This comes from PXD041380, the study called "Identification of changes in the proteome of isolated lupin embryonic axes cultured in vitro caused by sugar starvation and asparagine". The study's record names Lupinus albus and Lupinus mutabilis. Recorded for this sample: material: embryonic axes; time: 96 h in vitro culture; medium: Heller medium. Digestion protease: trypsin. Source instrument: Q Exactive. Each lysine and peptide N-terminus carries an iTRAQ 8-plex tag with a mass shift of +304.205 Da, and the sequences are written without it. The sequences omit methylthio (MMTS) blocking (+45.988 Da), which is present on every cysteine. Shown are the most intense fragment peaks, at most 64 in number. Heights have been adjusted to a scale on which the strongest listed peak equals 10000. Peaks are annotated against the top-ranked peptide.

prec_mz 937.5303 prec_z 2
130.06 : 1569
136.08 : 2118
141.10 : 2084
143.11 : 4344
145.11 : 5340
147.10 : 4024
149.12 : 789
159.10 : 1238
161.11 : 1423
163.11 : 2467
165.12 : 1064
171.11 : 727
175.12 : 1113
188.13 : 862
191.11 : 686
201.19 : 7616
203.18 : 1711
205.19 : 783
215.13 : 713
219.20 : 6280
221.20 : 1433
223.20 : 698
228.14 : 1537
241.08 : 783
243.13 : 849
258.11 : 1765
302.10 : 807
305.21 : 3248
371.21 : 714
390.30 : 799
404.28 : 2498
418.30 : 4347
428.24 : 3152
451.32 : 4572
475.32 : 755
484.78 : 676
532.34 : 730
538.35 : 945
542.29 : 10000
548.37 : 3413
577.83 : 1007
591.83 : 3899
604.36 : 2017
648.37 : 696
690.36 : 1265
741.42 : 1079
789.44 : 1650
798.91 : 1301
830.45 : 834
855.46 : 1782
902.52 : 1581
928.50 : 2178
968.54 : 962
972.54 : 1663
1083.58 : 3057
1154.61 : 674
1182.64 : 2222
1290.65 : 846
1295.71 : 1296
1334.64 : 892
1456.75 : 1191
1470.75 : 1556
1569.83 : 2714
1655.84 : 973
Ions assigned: imm(Y) (136.08), cleaved tag (305.21), a1+ (390.30), b1+ (418.30), y1+ (451.32), b2+ (532.34), y2+ (538.35), b4+ (789.44), y4+ (830.45), b5+ (902.52), y6+ (972.54), y10+ (1456.75)
Best hit: LNQEIAAYESK
Confidence: confident
Modifications: only the fixed ones
Molecular formula: C69[13C]14H136N20[15N]2O26
Calculated mass: 1873.0407 Da
Precursor error: +2.9 ppm
Share of listed intensity explained: 18%
Bonds covered: 7 of 10
Observed mass: 1873.046 Da
Stretches of unproven order: Q3-E4, Y8-E9